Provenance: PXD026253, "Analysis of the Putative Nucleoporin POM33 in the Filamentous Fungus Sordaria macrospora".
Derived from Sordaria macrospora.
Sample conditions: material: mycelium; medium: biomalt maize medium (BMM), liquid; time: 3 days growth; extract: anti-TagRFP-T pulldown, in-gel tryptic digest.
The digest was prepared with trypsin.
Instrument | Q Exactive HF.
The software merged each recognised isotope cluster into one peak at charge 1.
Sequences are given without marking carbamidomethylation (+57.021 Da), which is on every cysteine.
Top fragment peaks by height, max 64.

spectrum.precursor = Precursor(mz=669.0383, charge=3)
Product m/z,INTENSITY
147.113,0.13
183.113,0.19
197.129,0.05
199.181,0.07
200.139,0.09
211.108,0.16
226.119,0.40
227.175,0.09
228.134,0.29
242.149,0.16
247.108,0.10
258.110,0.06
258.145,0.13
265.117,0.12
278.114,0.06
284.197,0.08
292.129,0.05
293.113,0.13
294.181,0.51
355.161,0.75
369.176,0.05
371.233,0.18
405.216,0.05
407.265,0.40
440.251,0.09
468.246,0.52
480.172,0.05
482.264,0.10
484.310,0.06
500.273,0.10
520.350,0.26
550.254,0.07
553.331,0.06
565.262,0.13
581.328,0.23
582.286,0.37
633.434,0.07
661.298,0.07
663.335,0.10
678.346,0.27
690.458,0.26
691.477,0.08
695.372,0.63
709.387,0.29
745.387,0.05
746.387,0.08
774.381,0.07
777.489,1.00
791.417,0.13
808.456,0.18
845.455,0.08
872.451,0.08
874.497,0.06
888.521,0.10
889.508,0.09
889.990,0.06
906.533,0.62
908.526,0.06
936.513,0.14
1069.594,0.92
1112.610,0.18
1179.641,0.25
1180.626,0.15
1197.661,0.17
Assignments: 147.113: y1+; 199.181: int(LL-CO); 200.139: a2+; 211.108: b2-NH3+; 226.119: int(PQ); 227.175: int(LL); 228.134: b2+; 242.149: int(LQ); 258.110: int(QE); 258.145: int(SGL); 265.117: int(YE-CO); 284.197: int(GLI); 292.129: int(QY); 293.113: int(YE); 294.181: y2+; 355.161: int(PQE); 405.216: int(LQY); 407.265: y3+; 468.246: int(PQEL); 520.350: y4+; 565.262: b5-NH3+; 581.328: int(PQELL); 582.286: b5+; 633.434: y5+; 678.346: b6-NH3+; 690.458: y6+; 695.372: b6+; 709.387: int(PQELLQ); 777.489: y7+; 808.456: b7+; 888.521: y8-H2O+; 906.533: y8+; 908.526: a8+; 936.513: b8+; 1069.594: y9+; 1179.641: y10-H2O+; 1180.626: y10-NH3+; 1197.661: y10+
Best match: LNPQELLQYESGLIIFK
Confidence: 99%
Modified residues: none; Elemental formula: C94H149N21O27; Monoisotopic mass: 2004.0932 Da; Precursor mass error: -0.1 ppm; Bonds covered: 13 of 16; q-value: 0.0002; Source protein: Tricalbin (SMACR_02980, A0A8S8ZX74); Residues: 931-947; Species: Sordaria macrospora